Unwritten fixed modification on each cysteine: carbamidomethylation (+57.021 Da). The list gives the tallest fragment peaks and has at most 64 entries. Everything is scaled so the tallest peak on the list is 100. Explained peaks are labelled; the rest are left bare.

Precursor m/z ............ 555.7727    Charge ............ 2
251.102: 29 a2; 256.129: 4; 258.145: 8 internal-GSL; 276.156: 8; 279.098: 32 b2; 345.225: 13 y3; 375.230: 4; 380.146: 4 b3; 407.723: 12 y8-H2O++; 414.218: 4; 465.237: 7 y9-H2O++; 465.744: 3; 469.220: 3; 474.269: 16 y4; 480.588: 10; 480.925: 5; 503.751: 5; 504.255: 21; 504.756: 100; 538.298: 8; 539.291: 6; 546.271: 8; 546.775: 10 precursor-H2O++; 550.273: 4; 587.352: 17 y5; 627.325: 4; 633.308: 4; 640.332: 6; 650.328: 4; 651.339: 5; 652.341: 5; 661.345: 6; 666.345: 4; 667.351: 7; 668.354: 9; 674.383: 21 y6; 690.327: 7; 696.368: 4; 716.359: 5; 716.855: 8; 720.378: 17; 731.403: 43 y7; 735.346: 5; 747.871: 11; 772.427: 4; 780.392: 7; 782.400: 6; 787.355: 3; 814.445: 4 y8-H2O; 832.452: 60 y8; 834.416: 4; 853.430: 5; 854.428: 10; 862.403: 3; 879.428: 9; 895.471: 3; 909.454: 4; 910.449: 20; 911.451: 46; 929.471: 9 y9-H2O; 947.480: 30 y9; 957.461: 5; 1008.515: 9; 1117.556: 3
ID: YDTGSLELGR
ID confidence: 0.99
Theoretical neutral mass: 1109.5353 Da
Error: -4.0 ppm
Bond coverage: 7 of 9
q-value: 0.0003
Neutral mass: 1109.531 Da

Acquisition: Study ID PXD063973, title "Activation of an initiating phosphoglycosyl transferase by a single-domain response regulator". organism=Myxococcus xanthus DK 1622. Experimental condition: strain: DK1622 background; material: cells. For digestion, trypsin was used. Precursors were fragmented using HCD; instrument: Orbitrap Exploris 480.